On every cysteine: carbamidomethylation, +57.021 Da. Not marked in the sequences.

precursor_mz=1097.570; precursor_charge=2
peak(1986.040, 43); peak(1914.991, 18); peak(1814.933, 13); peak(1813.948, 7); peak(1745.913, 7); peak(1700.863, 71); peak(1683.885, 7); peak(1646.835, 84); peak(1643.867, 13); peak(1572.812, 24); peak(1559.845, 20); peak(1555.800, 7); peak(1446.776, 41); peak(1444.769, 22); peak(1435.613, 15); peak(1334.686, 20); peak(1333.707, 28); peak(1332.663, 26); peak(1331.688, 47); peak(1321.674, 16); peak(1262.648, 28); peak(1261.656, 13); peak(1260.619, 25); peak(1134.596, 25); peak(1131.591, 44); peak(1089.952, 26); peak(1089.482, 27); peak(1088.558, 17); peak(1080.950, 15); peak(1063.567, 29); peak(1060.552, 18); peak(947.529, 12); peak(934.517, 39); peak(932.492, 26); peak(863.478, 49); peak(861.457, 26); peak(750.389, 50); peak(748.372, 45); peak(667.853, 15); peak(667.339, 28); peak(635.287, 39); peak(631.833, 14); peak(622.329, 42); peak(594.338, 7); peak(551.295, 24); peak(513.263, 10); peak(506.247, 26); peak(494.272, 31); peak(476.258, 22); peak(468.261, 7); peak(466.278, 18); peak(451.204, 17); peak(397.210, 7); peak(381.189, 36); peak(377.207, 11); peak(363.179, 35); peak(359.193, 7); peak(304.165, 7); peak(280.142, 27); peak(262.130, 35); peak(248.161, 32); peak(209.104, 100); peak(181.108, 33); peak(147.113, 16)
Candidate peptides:
  HAATLGAQLAEAQALLEEETK [0.99]
PTMs: none | Elemental formula: C94H156N26O34 | Calculated monoisotopic mass: 2193.1277 Da | Intensity explained: 80% | Bond coverage: 19 of 20 | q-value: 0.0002 | Protein match: Myosin heavy chain, non-muscle isoform X1 (LOC113492215, A0A7E5VAS2) | Species: Trichoplusia ni | Neutral mass: 2193.125 Da | Order taken from the database: H1-A2
Fragment annotation:
y1 +K: 147.113
y2 +T: 248.161
y3 +E: 377.207
y4 +E: 506.247
y5 +E: 635.287
y6 +L: 748.372
y7 +L: 861.457
y8 +A: 932.492
y9 +Q: 1060.552
y10 +A: 1131.591
y11 +E: 1260.619
y12 +A: 1331.688
y13 +L: 1444.769
y14 +Q: 1572.812
y15 +A: 1643.867
y16 +G: 1700.863
y17 +L: 1813.948
y18 +T: 1914.991
y19 +A: 1986.040
b2 +HA: 209.104
b3 +A: 280.142
b4 +T: 381.189
b5 +L: 494.272
b6 +G: 551.295
b7 +A: 622.329
b8 +Q: 750.389
b9 +L: 863.478
b10 +A: 934.517
b11 +E: 1063.567
b12 +A: 1134.596
b13 +Q: 1262.648
b13++: 631.833
b14 +A: 1333.707
b14++: 667.339
b15 +L: 1446.776
b16 +L: 1559.845
y3-H2O: 359.193
y14-NH3: 1555.800
b3-H2O: 262.130
b4-H2O: 363.179
b5-H2O: 476.258
a2: 181.108
a5: 466.278
a7: 594.338
p-H2O++: 1088.558

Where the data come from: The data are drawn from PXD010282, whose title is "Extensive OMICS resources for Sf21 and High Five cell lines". Organisms in this study: Spodoptera frugiperda and Trichoplusia ni. Conditions of this sample: strain: High Five; material: cells; extract: tryptic peptides, high pH reversed-phase prefractionated; method: MaxQuant Andromeda peak list, HCD FTMS. Digestion enzyme: trypsin. The peak lists were processed by MaxQuant, which moves fragments of known charge to their 1+ m/z.